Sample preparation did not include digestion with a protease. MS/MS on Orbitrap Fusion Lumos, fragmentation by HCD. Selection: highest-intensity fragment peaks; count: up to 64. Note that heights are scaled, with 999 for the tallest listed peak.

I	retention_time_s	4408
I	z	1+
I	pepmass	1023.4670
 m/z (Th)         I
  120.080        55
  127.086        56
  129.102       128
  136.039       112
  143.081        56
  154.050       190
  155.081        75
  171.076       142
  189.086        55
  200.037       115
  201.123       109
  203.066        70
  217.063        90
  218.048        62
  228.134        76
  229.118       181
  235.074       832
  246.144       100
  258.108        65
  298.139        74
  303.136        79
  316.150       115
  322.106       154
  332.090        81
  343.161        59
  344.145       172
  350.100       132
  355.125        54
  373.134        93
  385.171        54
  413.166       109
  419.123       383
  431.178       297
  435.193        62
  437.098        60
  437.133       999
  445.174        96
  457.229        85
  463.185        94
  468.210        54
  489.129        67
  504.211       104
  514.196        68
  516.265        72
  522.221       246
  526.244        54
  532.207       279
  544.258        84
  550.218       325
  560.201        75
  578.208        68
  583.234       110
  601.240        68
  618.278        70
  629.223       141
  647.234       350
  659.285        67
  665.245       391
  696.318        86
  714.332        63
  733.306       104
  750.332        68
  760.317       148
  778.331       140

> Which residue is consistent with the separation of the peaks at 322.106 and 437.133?
The distance between the peaks is 115.027, which fits the residue mass of aspartate (D), 115.027.

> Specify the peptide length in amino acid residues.
Residue count: 9.

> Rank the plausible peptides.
{"SM[Oxidation]SDIDLNL": 0.99}

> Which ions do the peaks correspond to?
b2-CH4SO+	171.08
internal DI-CO	201.12
internal SD	203.07
y2-H2O+	228.13
internal DI	229.12
b2+	235.07
y2+	246.14
b3-CH4SO+	258.11
internal SDI-H2O	298.14
internal SDI	316.15
b3+	322.11
internal M[Oxidation]SD-H2O	332.09
internal DLN	343.16
internal DID	344.15
internal M[Oxidation]SD	350.10
b4-CH4SO+	373.13
b4-H2O+	419.12
internal SDID	431.18
b4+	437.13
y4-NH3+	457.23
internal M[Oxidation]SDI	463.19
a5+	522.22
b5-H2O+	532.21
b5+	550.22
b6-H2O+	647.23
b6+	665.25
b7-CH4SO+	714.33
a7+	750.33
b7-H2O+	760.32
b7+	778.33

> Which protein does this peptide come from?
Neuroblast differentiation-associated protein AHNAK (AHNAK, Q09666), residues 4520 to 4528.

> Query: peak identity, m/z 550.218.
m/z 550.218: b5+, the first 5 residues (SMSDI), charge 1+.

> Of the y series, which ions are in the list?
y2.